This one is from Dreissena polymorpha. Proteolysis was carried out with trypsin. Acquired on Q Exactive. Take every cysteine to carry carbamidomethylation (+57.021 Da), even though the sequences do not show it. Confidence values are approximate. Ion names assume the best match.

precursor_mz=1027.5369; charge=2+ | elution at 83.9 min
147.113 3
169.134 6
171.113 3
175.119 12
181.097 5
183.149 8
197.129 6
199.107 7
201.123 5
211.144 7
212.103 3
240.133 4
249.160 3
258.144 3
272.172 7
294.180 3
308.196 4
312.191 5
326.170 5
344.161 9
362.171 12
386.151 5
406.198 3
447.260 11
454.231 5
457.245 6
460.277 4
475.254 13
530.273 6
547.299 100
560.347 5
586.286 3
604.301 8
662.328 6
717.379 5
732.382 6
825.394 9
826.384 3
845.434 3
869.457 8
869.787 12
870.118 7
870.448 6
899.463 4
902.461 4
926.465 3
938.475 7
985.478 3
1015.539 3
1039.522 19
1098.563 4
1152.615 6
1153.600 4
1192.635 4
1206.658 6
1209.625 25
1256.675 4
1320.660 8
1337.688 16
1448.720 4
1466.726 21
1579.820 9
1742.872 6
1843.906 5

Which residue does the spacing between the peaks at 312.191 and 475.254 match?
gap=163.063; residue=tyrosine (Y); residue mass=163.063

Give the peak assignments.
171.11 GL internal, 175.12 y1, 181.10 PT-H2O internal, 183.15 a2, 199.11 PT internal, 211.14 b2, 294.18 b3-H2O, 312.19 b3, 344.16 PTY-H2O internal, 362.17 PTY internal, 406.20 YLE internal, 447.26 a4, 457.25 b4-H2O, 475.25 b4, 530.27 y4-NH3, 547.30 y4, 604.30 PTYLE internal, 662.33 y5, 717.38 b6, 825.39 y6, 845.43 b7, 902.46 b8, 938.48 y7, 1015.54 b9, 1039.52 y8, 1152.62 y9, 1209.63 y10, 1320.66 y11-NH3, 1337.69 y11, 1448.72 y12-H2O, 1466.73 y12, 1579.82 y13, 1742.87 y14, 1843.91 y15

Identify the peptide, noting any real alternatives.
IPTYLEQGLTLYDPFQR, very high, 99%

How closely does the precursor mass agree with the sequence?
The theoretical m/z is 1027.5333, which gives an error of +3.5 ppm.

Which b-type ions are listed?
b2, b3, b4, b6, b7, b8 and b9.

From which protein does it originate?
Uncharacterized protein (DPMN_153678, A0A9D4FMS7), residues 140 to 156.